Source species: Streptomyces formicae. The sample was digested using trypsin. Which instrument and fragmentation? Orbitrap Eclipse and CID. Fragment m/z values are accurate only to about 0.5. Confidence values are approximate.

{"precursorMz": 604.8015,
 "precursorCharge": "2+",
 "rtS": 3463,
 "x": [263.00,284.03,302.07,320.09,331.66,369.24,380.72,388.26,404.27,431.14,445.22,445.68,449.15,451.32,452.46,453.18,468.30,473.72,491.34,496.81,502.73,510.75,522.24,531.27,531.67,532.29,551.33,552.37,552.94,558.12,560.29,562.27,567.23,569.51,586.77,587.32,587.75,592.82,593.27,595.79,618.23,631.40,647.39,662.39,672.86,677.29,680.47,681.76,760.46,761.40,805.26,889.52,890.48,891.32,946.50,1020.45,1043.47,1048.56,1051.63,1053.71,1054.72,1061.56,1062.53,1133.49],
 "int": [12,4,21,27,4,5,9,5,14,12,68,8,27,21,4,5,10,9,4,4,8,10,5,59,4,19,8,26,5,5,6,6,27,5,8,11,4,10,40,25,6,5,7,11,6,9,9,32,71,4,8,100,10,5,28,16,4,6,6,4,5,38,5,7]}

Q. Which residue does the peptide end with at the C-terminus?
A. Glutamate, symbol E.

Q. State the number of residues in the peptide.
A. It has 8 residues.

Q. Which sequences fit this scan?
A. (tmtpro)-VQDLEGDE (confidence 99%)

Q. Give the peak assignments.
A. 263.00 = y2 | 320.09 = y3 | 449.15 = y4 | 562.27 = y5 | 677.29 = y6 | 805.26 = y7 | 404.27 = b1 | 532.29 = b2 | 647.39 = b3 | 760.46 = b4 | 889.52 = b5 | 946.50 = b6 | 1061.56 = b7 | 302.07 = y3-H2O | 431.14 = y4-H2O | 1043.47 = b7-H2O | 595.79 = parent-H2O++ | 761.40 = b4 13C | 890.48 = b5 13C | 1062.53 = b7 13C